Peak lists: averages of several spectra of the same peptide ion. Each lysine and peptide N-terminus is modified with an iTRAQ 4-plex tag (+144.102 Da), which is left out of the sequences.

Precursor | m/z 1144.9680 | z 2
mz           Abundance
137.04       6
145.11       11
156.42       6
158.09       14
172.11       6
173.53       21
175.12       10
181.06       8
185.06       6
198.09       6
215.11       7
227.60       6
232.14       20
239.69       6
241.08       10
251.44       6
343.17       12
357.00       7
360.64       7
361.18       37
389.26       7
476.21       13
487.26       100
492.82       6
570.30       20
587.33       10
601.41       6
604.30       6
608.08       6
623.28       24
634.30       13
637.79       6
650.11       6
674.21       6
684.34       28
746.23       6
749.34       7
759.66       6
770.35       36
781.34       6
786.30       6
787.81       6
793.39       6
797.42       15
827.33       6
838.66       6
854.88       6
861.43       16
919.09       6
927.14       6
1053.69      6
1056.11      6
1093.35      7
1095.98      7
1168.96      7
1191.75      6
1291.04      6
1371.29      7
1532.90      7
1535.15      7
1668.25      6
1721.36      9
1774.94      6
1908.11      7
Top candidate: INDM[Oxidation]NLFNDS[Phospho]DFFDEGR
Chance of being right: 0.99
Chemical formula: C92[13C]3H138N24[15N]O37PS | Theoretical neutral mass: 2287.9215 Da | Bond coverage: 9 of 16 | Order not shown by the fragments: I1-D3, N5-L6, F7-D11
Peak labels:
175.12  y(1)
232.14  y(2)
361.18  y(3)
476.21  y(4)
623.28  y(5)
770.35  y(6)
487.26  b(3)
634.30  b(4)
861.43  b(6)
158.09  y(1)-17
215.11  y(2)-17
343.17  y(3)-18
570.30  b(4)-64
684.34  b(5)-64
797.42  b(6)-64
1095.98  precursor-98^2
145.11  whole tag

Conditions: Sample source (organism): Plasmodium falciparum. Frag. method: HCD.